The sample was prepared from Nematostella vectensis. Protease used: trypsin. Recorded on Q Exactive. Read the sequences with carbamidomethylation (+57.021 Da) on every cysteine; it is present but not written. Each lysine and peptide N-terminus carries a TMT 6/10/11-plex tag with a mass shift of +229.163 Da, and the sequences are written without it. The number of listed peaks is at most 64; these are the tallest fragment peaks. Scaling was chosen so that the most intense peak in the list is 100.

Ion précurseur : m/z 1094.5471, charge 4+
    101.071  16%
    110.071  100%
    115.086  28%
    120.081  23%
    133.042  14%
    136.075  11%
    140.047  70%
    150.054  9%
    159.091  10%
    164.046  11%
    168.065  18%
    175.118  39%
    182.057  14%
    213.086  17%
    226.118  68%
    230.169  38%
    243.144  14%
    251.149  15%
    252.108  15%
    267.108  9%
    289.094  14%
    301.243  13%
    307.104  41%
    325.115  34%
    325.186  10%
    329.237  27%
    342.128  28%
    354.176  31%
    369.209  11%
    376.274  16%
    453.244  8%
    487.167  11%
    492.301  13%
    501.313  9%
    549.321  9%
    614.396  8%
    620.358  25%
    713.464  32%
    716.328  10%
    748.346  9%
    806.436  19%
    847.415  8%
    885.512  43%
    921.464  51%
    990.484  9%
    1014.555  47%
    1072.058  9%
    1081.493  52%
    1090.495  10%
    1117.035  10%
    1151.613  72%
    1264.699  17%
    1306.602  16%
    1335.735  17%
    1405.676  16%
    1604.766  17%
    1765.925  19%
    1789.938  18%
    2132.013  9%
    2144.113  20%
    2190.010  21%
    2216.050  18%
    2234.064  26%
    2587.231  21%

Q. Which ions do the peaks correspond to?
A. 175.12 = y1 +R, 501.31 = y4 +NVL, 614.40 = y5 +I, 713.46 = y6 +V, 885.51 = y8 +GD, 1014.56 = y9 +E, 1151.61 = y10 +H, 1264.70 = y11 +L, 1335.74 = y12 +A, 1789.94 = y16, 1072.06 = y19^2 +PQQ, 329.24 = b1 +V, 492.30 = b2 +Y, 549.32 = b3 +G, 620.36 = b4 +A, 806.44 = b5 +W, 921.46 = b6 +D, 1081.49 = b7 +C, 1306.60 = b9 +PQ, 1405.68 = b10 +V, 1604.77 = b12 +QA, 2132.01 = b16, 1117.04 = b17^2 +T, 2216.05 = b17-NH3, 301.24 = a1, 213.09 = int. PD, 226.12 = int. PQ, 251.15 = int. IH, 252.11 = int. HN, 267.11 = int. HE, 325.19 = int. PQV, 342.13 = int. PDE, 354.18 = int. PQQ, 453.24 = int. PQVQ, 101.07 = immonium Q, 110.07 = immonium H, 133.04 = immonium C(cam), 136.08 = immonium Y, 159.09 = immonium W, 230.17 = cleaved tag

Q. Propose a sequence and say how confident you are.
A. VYGAWDCPQVQAIHNYTPQQPDELALHEGDVINVLR (0.99)

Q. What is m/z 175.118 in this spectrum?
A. The peak at m/z 175.118 belongs to y1, i.e. the last residue (R), charge 1+.

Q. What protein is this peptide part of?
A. Uncharacterized protein (NEMVEDRAFT_v1g168046, A7S9L2), residues 362 to 397.

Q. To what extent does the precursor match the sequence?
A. The computed m/z is 1094.5496; the error is therefore -2.3 ppm.

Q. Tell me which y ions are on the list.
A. y1, y4, y5, y6, y8, y9, y10, y11, y12, y16 and y19.